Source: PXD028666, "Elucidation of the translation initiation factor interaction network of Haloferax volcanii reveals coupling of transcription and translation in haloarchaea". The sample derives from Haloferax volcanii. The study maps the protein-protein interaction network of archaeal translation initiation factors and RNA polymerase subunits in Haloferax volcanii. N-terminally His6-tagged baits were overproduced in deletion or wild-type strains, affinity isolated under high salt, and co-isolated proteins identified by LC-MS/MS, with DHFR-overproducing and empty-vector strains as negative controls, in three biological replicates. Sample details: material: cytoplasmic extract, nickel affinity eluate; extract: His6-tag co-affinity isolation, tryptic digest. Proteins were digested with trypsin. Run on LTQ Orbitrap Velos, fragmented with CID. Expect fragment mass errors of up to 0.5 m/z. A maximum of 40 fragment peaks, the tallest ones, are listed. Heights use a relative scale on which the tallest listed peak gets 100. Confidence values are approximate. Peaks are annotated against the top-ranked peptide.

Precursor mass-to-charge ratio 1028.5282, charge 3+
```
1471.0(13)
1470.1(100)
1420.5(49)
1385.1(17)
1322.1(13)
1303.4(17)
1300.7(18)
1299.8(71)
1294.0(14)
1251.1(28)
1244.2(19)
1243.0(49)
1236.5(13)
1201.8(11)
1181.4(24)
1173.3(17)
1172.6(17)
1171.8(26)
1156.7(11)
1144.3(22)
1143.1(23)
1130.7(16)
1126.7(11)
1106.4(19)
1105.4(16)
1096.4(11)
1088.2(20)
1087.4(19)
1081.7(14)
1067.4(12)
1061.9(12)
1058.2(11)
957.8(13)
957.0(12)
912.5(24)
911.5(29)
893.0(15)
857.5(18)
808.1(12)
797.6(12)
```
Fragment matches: 911.5 (y8), 1171.8 (y10), 1144.3 (b24^2), 1087.4 (b23^2), 957.0 (b21^2), 1201.8 (b25^2)
Assignment: GVLIAGSPGAGKSTFAQAVAEFLNDSDYAVK, about even, 60%; none of these, about even, 40%